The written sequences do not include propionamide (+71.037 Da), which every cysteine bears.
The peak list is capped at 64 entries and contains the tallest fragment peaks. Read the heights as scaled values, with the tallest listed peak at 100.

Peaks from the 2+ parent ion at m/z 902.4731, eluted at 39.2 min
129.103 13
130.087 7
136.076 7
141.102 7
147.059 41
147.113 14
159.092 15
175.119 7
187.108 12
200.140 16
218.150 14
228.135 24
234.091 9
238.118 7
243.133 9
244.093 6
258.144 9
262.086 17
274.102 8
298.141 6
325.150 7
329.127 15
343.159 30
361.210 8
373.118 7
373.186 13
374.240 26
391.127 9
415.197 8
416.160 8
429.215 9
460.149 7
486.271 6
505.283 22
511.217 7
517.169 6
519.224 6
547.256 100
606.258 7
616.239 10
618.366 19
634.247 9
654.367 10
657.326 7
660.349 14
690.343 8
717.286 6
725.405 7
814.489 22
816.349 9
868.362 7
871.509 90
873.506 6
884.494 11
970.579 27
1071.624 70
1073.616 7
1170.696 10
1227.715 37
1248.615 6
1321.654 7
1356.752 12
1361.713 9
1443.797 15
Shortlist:
#1 VSCSEGVTVGPVLMGVAK: near certain
Modifications: only the fixed ones
Elemental formula: C77H134N20O25S2
Intensity explained: 55%
Observed mass: 1802.932 Da
Order taken from the database: V1-S2, P11-V12, G15-V16
Peak labels: 147.11 is y1 | 218.15 is y2 | 374.24 is y4 | 505.28 is y5 | 618.37 is y6 | 814.49 is y8 | 871.51 is y9 | 970.58 is y10 | 1071.62 is y11 | 1170.70 is y12 | 1227.72 is y13 | 1356.75 is y14 | 1443.80 is y15 | 187.11 is b2 | 634.25 is b6 | 129.10 is y1-18 | 130.09 is y1-17 | 200.14 is y2-18 | 616.24 is b6-18 | 816.35 is b8-18 | 606.26 is a6 | 228.14 is internal GVA | 234.09 is internal SC-28 | 258.14 is internal GVT | 262.09 is internal SC | 274.10 is internal SEG | 373.12 is internal CSE-18 | 391.13 is internal CSE

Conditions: Protein cleavage by trypsin. The mass spectrometer was Q Exactive.